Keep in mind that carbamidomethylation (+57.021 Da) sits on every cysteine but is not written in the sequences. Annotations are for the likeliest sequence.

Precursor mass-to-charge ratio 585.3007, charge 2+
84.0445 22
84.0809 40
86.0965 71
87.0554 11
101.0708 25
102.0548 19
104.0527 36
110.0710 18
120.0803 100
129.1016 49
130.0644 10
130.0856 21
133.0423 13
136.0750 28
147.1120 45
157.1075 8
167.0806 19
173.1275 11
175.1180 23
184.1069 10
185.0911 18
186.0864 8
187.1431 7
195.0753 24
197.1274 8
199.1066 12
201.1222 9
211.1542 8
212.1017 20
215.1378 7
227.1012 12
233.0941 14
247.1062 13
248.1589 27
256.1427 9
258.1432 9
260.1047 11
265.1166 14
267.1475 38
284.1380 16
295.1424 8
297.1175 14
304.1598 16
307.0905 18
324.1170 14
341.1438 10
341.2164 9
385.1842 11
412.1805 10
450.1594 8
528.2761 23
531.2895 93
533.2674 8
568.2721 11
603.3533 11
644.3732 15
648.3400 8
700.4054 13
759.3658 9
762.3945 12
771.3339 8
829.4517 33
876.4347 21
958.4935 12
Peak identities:
mz,ion
531.2895,y4
86.0965,immonium L/I
129.1016,y1-H2O
147.1120,y1
84.0809,immonium K-NH3
829.4517,y7
248.1589,y2
101.0708,immonium Q
195.0753,b2-NH3
528.2761,y9++
84.0445,immonium E-H2O
130.0856,y1-NH3
212.1017,b2
102.0548,immonium E
644.3732,y5
324.1170,b3-NH3
958.4935,y8
385.1842,int. PWT
87.0554,a1
184.1069,a2
412.1805,int. PEGQ
341.1438,b3
Proposed peptide: NPEGQIPWTK
Reliability: secure, 99%
Formula: C53H80N14O16
Theoretical neutral mass: 1168.5877 Da
Error: -0.7 ppm
Taxon: Sparus aurata
Stretches of unproven order: G4-Q5, P7-W8

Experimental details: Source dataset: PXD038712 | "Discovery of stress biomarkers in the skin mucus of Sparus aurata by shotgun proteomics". Source species: Sparus aurata. The sample: material: skin mucus; treatment: hypoxia. Proteins were digested with trypsin. Run on Q Exactive.